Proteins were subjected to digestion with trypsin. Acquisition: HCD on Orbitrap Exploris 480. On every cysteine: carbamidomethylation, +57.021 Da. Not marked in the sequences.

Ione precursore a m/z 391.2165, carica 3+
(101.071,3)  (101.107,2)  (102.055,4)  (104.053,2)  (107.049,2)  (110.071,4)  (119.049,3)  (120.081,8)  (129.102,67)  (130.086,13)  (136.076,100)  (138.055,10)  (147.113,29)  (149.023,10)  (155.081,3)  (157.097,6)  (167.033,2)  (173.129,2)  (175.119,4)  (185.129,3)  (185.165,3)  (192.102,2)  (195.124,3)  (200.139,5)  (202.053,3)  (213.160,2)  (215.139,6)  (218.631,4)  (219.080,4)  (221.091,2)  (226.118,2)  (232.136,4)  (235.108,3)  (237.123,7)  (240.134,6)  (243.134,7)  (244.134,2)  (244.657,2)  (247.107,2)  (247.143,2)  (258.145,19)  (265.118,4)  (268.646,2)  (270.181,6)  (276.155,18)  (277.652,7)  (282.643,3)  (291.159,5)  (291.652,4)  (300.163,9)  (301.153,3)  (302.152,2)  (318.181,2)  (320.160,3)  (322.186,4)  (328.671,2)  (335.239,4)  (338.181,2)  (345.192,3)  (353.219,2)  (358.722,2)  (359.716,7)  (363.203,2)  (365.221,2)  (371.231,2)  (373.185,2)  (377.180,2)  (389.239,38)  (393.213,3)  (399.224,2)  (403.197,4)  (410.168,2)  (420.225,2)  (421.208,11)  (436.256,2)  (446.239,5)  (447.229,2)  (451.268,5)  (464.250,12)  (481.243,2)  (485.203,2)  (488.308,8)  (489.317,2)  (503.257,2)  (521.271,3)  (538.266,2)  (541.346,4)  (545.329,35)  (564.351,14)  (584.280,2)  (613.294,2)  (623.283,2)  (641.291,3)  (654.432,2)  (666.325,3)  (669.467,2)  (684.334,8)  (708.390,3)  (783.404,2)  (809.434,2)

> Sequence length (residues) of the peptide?
The peptide has 10 residues.

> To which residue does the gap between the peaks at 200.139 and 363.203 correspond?
A gap of 163.064 fits tyrosine (Y), residue mass 163.063.

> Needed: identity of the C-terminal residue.
Lysine (K)

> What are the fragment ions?
101.107	immonium K
102.055	immonium E
129.102	y1-H2O
130.086	y1-NH3
136.076	immonium Y
147.113	y1
157.097	int GV
185.165	int VL-CO
195.124	y3(2+)
200.139	b2
213.160	int VL
215.139	int LE-CO
221.091	int YG
237.123	int YT-CO
243.134	int LE
244.657	y4(2+)
247.107	int YT-H2O
258.145	y2-H2O
265.118	int YT
270.181	int GVL
276.155	y2
320.160	int YGV
345.192	b3-H2O
363.203	b3
371.231	y3-H2O
389.239	y3
393.213	int KYT
399.224	int GVLE
421.208	int TYGV
436.256	a4
446.239	b4-H2O
464.250	b4
485.203	int YTYG
488.308	y4
545.329	y5
666.325	b6-H2O
684.334	b6
708.390	y6
783.404	b7
809.434	y7

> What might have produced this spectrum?
AKYTYGVLEK (confidence 0.99)

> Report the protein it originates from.
Small ribosomal subunit protein uS4 (rpsD, Q8A4A1, Bacteroides thetaiotaomicron), residues 57 to 66 (shared; other genes: 3).